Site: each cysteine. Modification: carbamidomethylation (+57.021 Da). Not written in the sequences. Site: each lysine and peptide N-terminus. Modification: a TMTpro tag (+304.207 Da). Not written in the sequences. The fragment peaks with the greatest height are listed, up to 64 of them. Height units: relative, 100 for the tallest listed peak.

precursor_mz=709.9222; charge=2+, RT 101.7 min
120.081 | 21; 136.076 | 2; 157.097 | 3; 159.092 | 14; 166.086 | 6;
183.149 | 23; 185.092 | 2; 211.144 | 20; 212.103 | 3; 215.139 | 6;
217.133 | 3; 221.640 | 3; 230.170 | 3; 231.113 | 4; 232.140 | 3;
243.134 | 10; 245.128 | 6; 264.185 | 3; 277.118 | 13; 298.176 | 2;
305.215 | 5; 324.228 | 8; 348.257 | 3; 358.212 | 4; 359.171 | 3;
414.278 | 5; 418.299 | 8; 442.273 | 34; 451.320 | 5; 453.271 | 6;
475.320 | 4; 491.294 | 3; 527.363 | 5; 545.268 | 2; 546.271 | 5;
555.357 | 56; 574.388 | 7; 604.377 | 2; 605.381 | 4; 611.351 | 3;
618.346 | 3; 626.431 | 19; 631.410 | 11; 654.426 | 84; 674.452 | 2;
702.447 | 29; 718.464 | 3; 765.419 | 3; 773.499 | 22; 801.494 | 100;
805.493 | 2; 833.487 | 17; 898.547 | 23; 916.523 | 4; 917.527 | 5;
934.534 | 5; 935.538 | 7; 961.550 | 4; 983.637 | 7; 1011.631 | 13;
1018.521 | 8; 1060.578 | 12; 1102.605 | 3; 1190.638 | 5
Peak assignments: 166.086: y1 +F, 618.346: y5, 765.419: y6 +F, 442.273: b1 +H, 555.357: b2 +L, 654.426: b3 +V, 801.494: b4 +F, 898.547: b5 +P, 1011.631: b6 +L, 277.118: y2-H2O, 414.278: a1, 527.363: a2, 626.431: a3, 773.499: a4, 983.637: a6, 183.149: internal PL-CO, 211.144: internal PL, 215.139: internal LE-CO, 217.133: internal FP-CO, 243.134: internal LE, 245.128: internal FP, 324.228: internal PLL, 358.212: internal FPL, 453.271: internal PLLE, 120.081: imm. F, 305.215: tag ion
Sequence: HLVFPLLEF
Reliability: high
PTMs: only the fixed ones; Calculated monoisotopic mass: 1417.8294 Da; Precursor mass error: +0.3 ppm; Matched intensity: 71%; Neutral mass: 1417.830 Da

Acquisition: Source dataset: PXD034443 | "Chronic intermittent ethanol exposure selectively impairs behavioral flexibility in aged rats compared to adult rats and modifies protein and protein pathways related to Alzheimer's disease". Organism: Rattus norvegicus. The proteins were cleaved with trypsin. Analysis was carried out on Q Exactive HF.